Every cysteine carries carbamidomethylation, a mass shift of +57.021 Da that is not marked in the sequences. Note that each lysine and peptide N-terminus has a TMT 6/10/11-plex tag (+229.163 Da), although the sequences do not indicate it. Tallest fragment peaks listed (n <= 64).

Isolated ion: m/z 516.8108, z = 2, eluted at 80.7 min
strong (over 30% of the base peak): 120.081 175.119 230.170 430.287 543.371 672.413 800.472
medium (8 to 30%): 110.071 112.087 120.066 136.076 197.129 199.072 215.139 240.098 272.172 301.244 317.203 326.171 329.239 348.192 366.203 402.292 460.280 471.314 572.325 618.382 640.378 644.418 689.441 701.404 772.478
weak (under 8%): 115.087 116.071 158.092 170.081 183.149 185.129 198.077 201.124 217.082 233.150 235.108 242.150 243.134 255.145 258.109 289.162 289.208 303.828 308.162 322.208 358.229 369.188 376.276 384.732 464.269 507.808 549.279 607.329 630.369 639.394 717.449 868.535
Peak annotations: y1 +T (120.066), y2 +L (233.150), b1 +S (317.203), b2 +L (430.287), b3 +I (543.371), b4 +E (672.413), b5 +Q (800.472), y2-18 (215.139), a1 (289.208), a2 (402.292), a4 (644.418), a5 (772.478), precursor-18(2+) (507.808), int(EQ-18) (240.098), int(QL) (242.150), int(IE) (243.134), int(EQ) (258.109), intact tag (230.170)
Suggested sequence: SLIEQLT
Certainty: about even
Other possibilities: SLLEQLT [about even]
These differ only by I and L, which have the same mass.
Neutral mass: 1031.607 Da

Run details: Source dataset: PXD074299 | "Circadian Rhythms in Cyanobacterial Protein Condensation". Organism(s): Synechococcus elongatus PCC 7942 = FACHB-805. Pellet and supernatant proteins chloroform-methanol extracted, trypsin digested, TMT labelled and fractionated; nano C18 Reprosil column, 180 min ACN gradient, Orbitrap Fusion Lumos DDA top20 HCD. Sample conditions: strain: PCC 7942; time: dawn; extract: soluble supernatant fraction. Digestion enzyme: trypsin. The mass spectrometer used was Orbitrap Fusion Lumos, with HCD as the fragmentation method.